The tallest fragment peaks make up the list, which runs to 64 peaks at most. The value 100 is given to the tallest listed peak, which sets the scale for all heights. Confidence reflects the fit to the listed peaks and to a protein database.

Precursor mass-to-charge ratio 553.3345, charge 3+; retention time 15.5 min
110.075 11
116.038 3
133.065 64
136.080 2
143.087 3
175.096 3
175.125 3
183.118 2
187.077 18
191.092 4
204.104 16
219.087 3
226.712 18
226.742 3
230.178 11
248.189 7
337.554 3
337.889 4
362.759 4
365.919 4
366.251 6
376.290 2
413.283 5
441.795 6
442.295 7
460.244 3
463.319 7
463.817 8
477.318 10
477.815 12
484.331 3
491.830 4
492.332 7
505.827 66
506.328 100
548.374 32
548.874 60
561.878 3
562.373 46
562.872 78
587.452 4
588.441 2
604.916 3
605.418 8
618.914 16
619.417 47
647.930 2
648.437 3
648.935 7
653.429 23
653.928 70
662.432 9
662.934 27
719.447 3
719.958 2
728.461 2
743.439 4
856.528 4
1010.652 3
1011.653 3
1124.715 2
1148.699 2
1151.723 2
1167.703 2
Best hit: [TMT6plex]-K[TMT6plex]HTGAGILSMAN (very likely, 90%)
Modifications: a TMT 6/10/11-plex tag on the N-terminus and a TMT 6/10/11-plex tag on K1
Calculated mass: 1656.9387 Da
Error: +25.9 ppm
Share of listed intensity explained: 36%
Backbone bonds with an ion: 11 of 11
Precursor neutral mass: 1656.982 Da
Matched peaks:
- b6++, 505.827
- y1, 133.065
- b7++, 562.373
- b9-H2O++, 653.429
- y2-NH3, 187.077
- b8++, 618.914
- y2, 204.104
- immonium H, 110.075
- tag ion, 230.178
- b5++, 477.318
- b9++, 662.432
- b4++, 441.795
- b3++, 413.283
- b2++, 362.759
- b1, 587.452
- b6 isotope, 1011.653
- y1-NH3, 116.038
- b10-NH3++, 719.447
- b6, 1010.652
- b10-NH3++ isotope, 719.958

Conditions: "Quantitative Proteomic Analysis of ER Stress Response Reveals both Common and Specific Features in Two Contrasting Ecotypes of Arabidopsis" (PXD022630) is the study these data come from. Organism of origin: Arabidopsis thaliana. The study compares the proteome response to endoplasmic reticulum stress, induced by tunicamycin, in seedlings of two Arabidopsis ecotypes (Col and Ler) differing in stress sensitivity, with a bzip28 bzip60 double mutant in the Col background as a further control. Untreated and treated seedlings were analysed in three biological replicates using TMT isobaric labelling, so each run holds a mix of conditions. Sample details: material: whole seedlings. The peptides result from digestion with trypsin. The instrument was Q Exactive, and the fragmentation method was HCD.